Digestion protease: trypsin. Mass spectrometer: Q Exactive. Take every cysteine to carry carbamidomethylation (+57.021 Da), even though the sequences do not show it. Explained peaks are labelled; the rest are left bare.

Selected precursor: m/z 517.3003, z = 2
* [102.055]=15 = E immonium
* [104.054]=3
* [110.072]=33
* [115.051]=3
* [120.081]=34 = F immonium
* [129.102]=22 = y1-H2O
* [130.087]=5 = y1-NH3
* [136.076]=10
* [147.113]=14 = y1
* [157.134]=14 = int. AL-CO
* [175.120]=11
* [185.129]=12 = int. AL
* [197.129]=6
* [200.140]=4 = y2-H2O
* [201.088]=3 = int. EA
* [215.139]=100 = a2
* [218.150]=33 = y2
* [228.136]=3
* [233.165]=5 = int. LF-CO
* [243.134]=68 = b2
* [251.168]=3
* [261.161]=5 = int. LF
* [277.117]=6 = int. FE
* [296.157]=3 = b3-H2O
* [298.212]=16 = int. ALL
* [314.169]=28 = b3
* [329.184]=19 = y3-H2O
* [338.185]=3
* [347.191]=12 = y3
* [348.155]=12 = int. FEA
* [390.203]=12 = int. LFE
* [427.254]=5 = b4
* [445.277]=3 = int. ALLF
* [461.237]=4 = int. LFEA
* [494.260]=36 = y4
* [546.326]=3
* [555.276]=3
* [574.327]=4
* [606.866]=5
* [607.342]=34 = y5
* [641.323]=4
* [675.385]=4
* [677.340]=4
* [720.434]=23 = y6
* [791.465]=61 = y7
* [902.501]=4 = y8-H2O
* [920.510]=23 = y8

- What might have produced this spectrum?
  LEALLFEAK
Conf.: 0.99

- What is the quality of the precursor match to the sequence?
  With a calculated m/z of 517.3001, the error comes to +0.5 ppm.